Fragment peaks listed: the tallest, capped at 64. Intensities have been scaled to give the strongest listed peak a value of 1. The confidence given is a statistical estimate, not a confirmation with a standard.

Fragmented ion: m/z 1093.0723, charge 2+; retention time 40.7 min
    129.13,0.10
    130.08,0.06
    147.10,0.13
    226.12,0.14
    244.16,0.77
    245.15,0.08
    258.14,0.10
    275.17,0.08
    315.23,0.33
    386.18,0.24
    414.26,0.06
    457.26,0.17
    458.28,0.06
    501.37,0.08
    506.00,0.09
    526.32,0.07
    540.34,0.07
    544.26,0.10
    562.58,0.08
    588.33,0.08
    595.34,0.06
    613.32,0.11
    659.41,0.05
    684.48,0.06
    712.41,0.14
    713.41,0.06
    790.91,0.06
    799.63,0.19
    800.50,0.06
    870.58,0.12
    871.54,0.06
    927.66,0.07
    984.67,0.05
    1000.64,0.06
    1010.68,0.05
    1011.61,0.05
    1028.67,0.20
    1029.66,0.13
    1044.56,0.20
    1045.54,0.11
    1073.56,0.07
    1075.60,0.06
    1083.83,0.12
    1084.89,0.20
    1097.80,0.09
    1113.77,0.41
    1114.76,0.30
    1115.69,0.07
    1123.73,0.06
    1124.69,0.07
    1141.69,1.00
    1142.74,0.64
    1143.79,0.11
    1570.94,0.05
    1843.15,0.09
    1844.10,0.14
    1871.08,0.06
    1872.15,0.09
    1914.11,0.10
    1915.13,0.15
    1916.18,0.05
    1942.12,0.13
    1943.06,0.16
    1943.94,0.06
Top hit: RQLAATASAGTLPC(cam)QASSVAPK
Match confidence: confident
Mods: carbamidomethylation on C14 | Elemental formula: C91H157N29O31S | Precursor error: -0.9 ppm | Bonds covered: 14 of 21 | From protein: Transmembrane protein (TGME49_311230, A0A125YPQ0) | Measured neutral mass: 2184.130 Da | Stretches of unproven order: R1-A5, T6-A7, P13-Q15
Fragment matches: 129.13 is a1 or y1-H2O, 147.10 is y1, 226.12 is y2-H2O, 244.16 is y2, 315.23 is y3, 414.26 is y4, 501.37 is y5, 506.00 is b11-H2O++, 540.34 is b5, 588.33 is y6, 613.32 is a6, 659.41 is y7, 684.48 is a7, 712.41 is b7, 713.41 is b7 M+1, 799.63 is b8, 800.50 is b8 M+1, 870.58 is b9, 871.54 is b9 M+1, 927.66 is b10, 1000.64 is a11, 1010.68 is b11-H2O, 1011.61 is b11-NH3, 1028.67 is b11, 1029.66 is b11 M+1, 1044.56 is y10, 1045.54 is y10 M+1, 1083.83 is parent-H2O++, 1113.77 is a12, 1123.73 is b12-H2O, 1124.69 is b12-NH3, 1141.69 is b12, 1142.74 is b12 M+1, 1871.08 is b19, 1914.11 is a20, 1942.12 is b20, 1943.06 is b20 M+1

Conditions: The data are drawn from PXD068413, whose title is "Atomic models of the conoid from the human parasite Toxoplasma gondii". Sample: Toxoplasma gondii. Protease for the digest: trypsin. Recorded on Orbitrap Eclipse. Fragment tolerance: 0.5 m/z.